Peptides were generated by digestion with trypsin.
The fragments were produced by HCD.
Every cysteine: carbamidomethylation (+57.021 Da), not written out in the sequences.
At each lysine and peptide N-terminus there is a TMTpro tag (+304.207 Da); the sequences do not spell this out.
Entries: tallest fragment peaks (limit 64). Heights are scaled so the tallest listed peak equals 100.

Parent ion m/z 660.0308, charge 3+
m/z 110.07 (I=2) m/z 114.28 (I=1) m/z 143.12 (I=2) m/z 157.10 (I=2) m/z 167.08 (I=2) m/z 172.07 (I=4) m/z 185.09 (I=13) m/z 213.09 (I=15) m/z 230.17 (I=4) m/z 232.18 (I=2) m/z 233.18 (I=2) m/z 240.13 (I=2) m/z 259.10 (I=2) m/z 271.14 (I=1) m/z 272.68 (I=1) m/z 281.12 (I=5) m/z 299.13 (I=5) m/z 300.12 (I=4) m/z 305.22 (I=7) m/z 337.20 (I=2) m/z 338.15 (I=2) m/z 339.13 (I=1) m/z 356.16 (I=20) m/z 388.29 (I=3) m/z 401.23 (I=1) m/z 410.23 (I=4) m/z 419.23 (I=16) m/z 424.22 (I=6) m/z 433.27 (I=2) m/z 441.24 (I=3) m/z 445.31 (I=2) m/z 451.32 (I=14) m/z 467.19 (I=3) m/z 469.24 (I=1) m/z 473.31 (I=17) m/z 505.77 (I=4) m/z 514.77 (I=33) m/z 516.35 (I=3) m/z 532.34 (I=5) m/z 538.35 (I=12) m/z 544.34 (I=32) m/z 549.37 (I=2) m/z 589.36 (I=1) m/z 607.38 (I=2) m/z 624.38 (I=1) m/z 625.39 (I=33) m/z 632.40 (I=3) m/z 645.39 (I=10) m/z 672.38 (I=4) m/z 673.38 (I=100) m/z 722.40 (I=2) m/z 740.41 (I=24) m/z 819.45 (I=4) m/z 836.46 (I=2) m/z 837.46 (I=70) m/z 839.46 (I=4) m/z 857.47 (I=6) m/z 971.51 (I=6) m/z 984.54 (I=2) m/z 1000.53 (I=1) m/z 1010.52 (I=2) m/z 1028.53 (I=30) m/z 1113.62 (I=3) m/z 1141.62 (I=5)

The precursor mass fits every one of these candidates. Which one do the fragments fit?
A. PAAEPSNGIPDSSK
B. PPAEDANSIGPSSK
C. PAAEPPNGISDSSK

A.

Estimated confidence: 0.99
Labelled peaks: 157.10: PS-CO internal; 167.08: PS-H2O internal; 172.07: NG internal; 185.09: PS internal; 213.09: PD internal; 259.10: SNG internal; 281.12: PSN-H2O internal; 299.13: PSN internal; 300.12: PDS internal; 305.22: intact tag; 356.16: PSNG internal; 410.23: y_5-H2O²⁺; 419.23: y_5²⁺; 445.31: a_2; 451.32: y_1; 469.24: PSNGI internal; 473.31: b_2; 516.35: a_3; 538.35: y_2; 544.34: b_3; 607.38: y_3-H2O; 625.39: y_3; 645.39: a_4; 673.38: b_4; 722.40: y_4-H2O; 740.41: y_4; 819.45: y_5-H2O; 837.46: y_5; 839.46: b_6-H2O; 857.47: b_6; 971.51: b_7; 1000.53: a_8; 1010.52: b_8-H2O; 1028.53: b_8; 1113.62: a_9; 1141.62: b_9